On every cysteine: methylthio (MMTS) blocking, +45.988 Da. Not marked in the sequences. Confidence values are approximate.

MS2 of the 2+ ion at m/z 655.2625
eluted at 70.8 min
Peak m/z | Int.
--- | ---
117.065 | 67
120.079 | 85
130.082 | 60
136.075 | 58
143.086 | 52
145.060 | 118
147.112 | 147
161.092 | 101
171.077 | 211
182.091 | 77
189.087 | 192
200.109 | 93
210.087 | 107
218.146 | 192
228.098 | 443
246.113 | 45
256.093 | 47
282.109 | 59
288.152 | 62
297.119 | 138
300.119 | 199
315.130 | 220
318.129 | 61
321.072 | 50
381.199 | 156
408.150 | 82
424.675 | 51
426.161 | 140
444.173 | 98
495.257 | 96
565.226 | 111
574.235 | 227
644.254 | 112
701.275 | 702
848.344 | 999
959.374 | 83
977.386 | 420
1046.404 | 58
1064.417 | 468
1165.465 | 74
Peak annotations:
* 117.065 = a2
* 120.079 = Imm-F
* 136.075 = Imm-Y
* 145.060 = b2
* 147.112 = y1
* 161.092 = int(ST-28)
* 171.077 = int(ST-18)
* 189.087 = int(ST)
* 228.098 = b3-18
* 300.119 = int(TSE-18)
* 315.130 = b4-18
* 318.129 = int(TSE)
* 424.675 = y7^2
* 444.173 = b5-18
* 495.257 = y4
* 574.235 = y10-18^2
* 644.254 = y5
* 701.275 = y6
* 848.344 = y7
* 959.374 = y8-18
* 977.386 = y8
* 1046.404 = y9-18
* 1064.417 = y9
* 1165.465 = y10
Sequence: GSTSEFGCNYAK, probability 99%
Formula: C54H80N14O20S2; Calculated monoisotopic mass: 1308.5115 Da; Precursor mass error: -0.8 ppm; Intensity explained: 78%; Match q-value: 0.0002; From protein: Novel secreted protein 16 (nsp-16, G3C8V7); Protein positions: 128-139; Organism: Heligmosomoides polygyrus; Neutral mass: 1308.510 Da; Residues the ladder does not order: G1-S2, N9-A11

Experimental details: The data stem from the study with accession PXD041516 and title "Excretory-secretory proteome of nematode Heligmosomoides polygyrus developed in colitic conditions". Taxon: Heligmosomoides polygyrus bakeri. Sample details: material: excretory-secretory products; time: L4 stage (6 days post infection). The enzyme used for digestion was trypsin. Spectrometer: LTQ Orbitrap Elite.